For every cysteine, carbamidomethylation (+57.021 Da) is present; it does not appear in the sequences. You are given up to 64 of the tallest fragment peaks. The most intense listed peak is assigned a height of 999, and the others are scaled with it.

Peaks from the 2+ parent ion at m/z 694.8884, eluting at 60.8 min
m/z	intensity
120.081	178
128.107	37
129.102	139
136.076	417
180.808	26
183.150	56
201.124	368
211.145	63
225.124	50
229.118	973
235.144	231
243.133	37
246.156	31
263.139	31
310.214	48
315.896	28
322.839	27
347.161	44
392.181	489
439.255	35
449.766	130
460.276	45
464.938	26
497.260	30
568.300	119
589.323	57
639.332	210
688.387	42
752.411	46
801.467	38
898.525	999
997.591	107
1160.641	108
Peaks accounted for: 129.10 -> y1-H2O | 136.08 -> imm Y | 183.15 -> PL-CO internal | 201.12 -> a2 | 211.15 -> PL internal | 229.12 -> b2 | 235.14 -> YV-CO internal | 263.14 -> YV internal | 310.21 -> VPL internal | 392.18 -> b3 | 439.26 -> PLVE internal | 449.77 -> y8++ | 460.28 -> y4 | 568.30 -> PLVEE internal | 589.32 -> y5 | 639.33 -> PLVEEA internal | 688.39 -> y6 | 801.47 -> y7 | 898.53 -> y8 | 997.59 -> y9
Proposed peptide: VEYVPLVEEALK (99%)
Modified residues: none; Calculated mass: 1387.7599 Da; Share of listed intensity explained: 87%; Stretches of unproven order: V1-E2, E9-K12

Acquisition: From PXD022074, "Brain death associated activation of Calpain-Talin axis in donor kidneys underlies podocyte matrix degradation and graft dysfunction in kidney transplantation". The sample was taken from Homo sapiens. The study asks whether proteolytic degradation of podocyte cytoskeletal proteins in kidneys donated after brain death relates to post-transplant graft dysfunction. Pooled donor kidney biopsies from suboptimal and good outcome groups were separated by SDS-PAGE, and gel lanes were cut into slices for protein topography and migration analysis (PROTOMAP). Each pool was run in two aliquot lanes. Sample details: run type: fraction series; material: kidney cortex biopsy, pooled; fraction: gel slice 11. Protein digestion was performed with trypsin. The peptides were measured on Q Exactive HF.